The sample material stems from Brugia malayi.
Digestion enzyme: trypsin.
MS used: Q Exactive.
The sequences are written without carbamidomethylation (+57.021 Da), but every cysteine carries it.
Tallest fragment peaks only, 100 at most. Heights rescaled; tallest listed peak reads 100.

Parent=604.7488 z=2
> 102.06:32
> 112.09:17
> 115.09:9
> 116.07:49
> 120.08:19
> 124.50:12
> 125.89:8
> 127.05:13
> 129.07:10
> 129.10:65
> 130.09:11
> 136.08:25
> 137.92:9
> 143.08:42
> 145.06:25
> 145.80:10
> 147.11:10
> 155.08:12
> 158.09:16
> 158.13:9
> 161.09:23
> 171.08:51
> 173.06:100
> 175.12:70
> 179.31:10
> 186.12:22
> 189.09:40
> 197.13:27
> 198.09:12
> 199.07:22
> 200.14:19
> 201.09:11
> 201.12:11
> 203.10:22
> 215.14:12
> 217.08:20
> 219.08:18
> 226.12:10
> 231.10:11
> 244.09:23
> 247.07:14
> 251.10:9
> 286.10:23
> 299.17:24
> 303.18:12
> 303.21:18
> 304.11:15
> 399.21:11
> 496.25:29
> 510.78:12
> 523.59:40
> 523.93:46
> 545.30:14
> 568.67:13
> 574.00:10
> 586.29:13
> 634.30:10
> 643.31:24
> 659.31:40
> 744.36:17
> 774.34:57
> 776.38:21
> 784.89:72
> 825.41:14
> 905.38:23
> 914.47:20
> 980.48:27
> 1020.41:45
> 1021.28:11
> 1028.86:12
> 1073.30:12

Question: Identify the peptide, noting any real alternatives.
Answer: {"STDMDYSFSR": "high"}

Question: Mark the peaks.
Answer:
- immonium R-NH3, 112.09
- immonium F, 120.08
- immonium Y, 136.08
- y1-NH3, 158.09
- a2, 161.09
- b2-H2O, 171.08
- y1, 175.12
- b2, 189.09
- b3-H2O, 286.10
- b3, 304.11
- y4, 496.25
- y5, 659.31
- y6, 774.34
- y7, 905.38
- y8, 1020.41

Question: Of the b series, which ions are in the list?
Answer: b2 and b3.

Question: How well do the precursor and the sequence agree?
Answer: The m/z should be 604.7481 in theory, so the error is +1.2 ppm.